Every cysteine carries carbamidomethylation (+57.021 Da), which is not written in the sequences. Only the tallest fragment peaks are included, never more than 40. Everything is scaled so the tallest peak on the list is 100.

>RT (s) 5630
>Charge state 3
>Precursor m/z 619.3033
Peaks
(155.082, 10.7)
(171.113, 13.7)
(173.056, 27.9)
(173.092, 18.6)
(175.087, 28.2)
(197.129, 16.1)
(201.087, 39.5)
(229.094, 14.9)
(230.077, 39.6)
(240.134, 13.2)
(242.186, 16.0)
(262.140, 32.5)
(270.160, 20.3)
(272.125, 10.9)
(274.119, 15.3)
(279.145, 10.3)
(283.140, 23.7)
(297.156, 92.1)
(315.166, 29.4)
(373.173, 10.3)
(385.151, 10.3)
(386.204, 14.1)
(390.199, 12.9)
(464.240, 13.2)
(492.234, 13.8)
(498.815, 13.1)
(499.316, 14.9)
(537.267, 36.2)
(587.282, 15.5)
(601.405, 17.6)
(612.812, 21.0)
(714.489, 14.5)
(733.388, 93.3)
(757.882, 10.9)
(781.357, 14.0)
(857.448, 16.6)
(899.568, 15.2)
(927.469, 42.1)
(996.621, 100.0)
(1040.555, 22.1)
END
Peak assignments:
ion	m/z
y6	733.388
y8	927.469
b3	230.077
y4	537.267
y2	262.140
b2	173.056
y9	1040.555
y10-H2O 2+	612.812
internal-PVFQD	587.282
y8 2+	464.240
y3	390.199
internal-AEA	272.125
y3-NH3	373.173
Candidates, best first:
#1 GDGIAEAW(ox)LGHPVFQDK: 70%
#2 other: 30%
Measured neutral mass: 1854.888 Da

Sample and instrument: Enzyme: trypsin. Instrument | Q Exactive.